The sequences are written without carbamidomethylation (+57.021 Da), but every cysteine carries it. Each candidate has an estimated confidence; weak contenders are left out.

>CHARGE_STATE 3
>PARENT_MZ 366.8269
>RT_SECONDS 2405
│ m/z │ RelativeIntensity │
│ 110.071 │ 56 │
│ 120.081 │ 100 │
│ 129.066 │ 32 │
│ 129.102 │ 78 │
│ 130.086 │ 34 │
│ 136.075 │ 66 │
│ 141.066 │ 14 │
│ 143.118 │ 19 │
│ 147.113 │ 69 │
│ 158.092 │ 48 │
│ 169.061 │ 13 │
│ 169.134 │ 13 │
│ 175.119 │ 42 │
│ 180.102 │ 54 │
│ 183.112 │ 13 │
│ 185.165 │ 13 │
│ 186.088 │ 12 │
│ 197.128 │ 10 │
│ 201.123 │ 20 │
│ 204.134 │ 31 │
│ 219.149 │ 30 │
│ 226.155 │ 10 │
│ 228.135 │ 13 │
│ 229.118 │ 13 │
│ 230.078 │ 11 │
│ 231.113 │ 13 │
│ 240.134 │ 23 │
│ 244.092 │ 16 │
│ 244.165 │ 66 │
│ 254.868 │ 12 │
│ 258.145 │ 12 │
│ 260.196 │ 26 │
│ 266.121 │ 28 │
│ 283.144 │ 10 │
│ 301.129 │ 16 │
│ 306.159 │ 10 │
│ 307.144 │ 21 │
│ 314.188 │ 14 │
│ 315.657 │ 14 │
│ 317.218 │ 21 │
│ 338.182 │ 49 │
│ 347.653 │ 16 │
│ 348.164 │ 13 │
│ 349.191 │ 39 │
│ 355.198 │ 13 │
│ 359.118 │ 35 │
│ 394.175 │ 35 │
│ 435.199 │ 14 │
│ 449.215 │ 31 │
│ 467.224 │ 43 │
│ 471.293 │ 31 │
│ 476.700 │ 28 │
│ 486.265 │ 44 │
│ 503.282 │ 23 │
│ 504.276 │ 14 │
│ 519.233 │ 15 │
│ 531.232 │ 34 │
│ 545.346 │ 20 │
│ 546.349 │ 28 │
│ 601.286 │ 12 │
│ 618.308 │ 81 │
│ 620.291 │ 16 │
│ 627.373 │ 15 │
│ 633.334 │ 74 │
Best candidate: EQFYHSCK (high)
Calculated mass: 1097.4600 Da
Protein's organism: Mus musculus
Precursor neutral mass: 1097.459 Da
Order not fixed by the main ion series: E1-F3
Ion assignments:
  110.071 immonium H
  120.081 immonium F
  129.102 y1-H2O
  130.086 y1-NH3
  136.075 immonium Y
  147.113 y1
  266.121 y4^2
  307.144 y2
  347.653 y5^2
  394.175 y3
  476.700 y7-NH3^2
  531.232 y4

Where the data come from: The biological source of the sample is Mus musculus. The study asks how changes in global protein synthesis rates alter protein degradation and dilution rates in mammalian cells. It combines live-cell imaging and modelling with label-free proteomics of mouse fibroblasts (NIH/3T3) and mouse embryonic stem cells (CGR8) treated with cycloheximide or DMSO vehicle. Enzyme: trypsin. Run on Orbitrap Exploris 480, fragmented with HCD.